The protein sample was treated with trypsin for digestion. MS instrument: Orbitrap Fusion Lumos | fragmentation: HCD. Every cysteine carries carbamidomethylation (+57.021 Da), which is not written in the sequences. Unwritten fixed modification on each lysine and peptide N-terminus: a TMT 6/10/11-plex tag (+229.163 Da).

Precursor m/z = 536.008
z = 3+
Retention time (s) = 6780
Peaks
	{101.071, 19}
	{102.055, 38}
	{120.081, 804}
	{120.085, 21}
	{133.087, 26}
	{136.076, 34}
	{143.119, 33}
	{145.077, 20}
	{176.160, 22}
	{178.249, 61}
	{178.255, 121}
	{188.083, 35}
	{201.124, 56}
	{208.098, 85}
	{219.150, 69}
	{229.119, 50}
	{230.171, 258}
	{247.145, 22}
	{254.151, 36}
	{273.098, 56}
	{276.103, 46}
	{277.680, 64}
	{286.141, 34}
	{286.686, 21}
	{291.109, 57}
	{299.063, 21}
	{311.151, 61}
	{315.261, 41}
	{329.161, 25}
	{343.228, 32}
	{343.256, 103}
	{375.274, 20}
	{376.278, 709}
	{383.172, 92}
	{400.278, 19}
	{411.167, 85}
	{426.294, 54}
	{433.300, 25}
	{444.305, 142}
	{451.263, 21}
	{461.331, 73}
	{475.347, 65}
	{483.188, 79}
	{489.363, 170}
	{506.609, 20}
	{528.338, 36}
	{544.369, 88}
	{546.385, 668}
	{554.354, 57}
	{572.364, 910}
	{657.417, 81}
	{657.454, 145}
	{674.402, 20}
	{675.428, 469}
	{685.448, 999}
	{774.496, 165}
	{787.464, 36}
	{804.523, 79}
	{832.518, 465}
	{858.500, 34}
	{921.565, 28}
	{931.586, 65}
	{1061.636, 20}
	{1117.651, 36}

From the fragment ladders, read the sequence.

The precursor at m/z 536.008, charge 3+, has a neutral mass of 1605.002 Da.

y series, C-terminal end first, starting from the mass of water plus a proton (19.018):
y1 376.278: +357.260 = K(+229.16)
y2 489.363: +113.085 = L/I
y3 546.385: +57.022 = G
y4 675.428: +129.043 = E
y5 774.496: +99.068 = V
y6 921.565: +147.069 = F
MH+ exceeds the last y ion by 684.44, corresponding to an open gap

b fragments, read from the N-terminus, starting with one proton (1.007):
b1 343.256: +342.249 = L/I with the terminal +229.16
b2 444.305: +101.049 = T
b3 572.364: +128.059 = Q
b4 685.448: +113.084 = L/I
b5 832.518: +147.070 = F
b6 931.586: +99.068 = V
b ion 1117.651: +186.065 = a gap consistent with W, or A + D, or E + G
Mass difference, last b ion to MH+ minus H2O: 470.35 = a gap consistent with K(+229.16) + L/I

With a calculated mass of 1604.991 Da, LTQLFVEGIK is the matched peptide. The masses do not tell L from I, so that choice is not read from the ladders.

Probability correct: 99%
Fragment annotation: [(101.071, "imm. Q"), (102.055, "imm. E"), (120.081, "imm. F"), (201.124, "int VE-CO"), (219.150, "int FV-CO"), (229.119, "int VE"), (230.171, "tag ion"), (247.145, "int FV"), (286.141, "int VEG"), (315.261, "a1"), (343.256, "b1"), (376.278, "y1"), (426.294, "b2-H2O"), (444.305, "b2"), (489.363, "y2"), (544.369, "a3"), (546.385, "y3"), (554.354, "b3-H2O"), (572.364, "b3"), (657.417, "y4-H2O"), (657.454, "a4"), (675.428, "y4"), (685.448, "b4"), (774.496, "y5"), (804.523, "a5"), (832.518, "b5"), (921.565, "y6"), (931.586, "b6"), (1117.651, "b8")]